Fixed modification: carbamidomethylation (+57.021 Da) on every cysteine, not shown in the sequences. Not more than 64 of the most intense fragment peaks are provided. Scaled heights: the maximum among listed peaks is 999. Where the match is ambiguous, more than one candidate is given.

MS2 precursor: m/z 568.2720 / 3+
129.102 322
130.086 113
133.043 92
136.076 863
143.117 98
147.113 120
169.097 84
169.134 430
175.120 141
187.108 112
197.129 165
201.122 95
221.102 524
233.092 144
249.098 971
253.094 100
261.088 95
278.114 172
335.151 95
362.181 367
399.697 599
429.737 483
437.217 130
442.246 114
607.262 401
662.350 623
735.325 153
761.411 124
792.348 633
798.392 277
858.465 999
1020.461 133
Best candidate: [Gln->pyro-Glu]-QHILAHDIGQGSQCR (almost certain, 99%)
PTMs: cyclisation to pyroglutamate on the N-terminus
Calculated monoisotopic mass: 1701.8005 Da
Cleavages seen: 9 of 14
Protein match: TEStin (Human testis-derived transcript) homolog (tes-1, Q17525)
Location: 29-43
Taxon: Caenorhabditis elegans
Precursor neutral mass: 1701.794 Da
Fragment annotation: imm(C(cam)) 133.04 | y1 175.12 | a2 221.10 | b2 249.10 | internal HD 253.09 | y2 335.15 | b3 362.18 | b7(2+) 399.70 | internal LAHD 437.22 | y5 607.26 | y6 735.33 | y7 792.35 | b7 798.39 | y9 1020.46

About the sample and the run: The material is from Caenorhabditis elegans. Sample conditions: material: whole animals, neuronal proteins labelled by TurboID; genotype: pkc-1(nj3) loss of function; pan-neuronal TurboID; time: young adult; extract: streptavidin-enriched proteins, total peptides. Protease: trypsin. Instrument and fragmentation method: Q Exactive HF, HCD.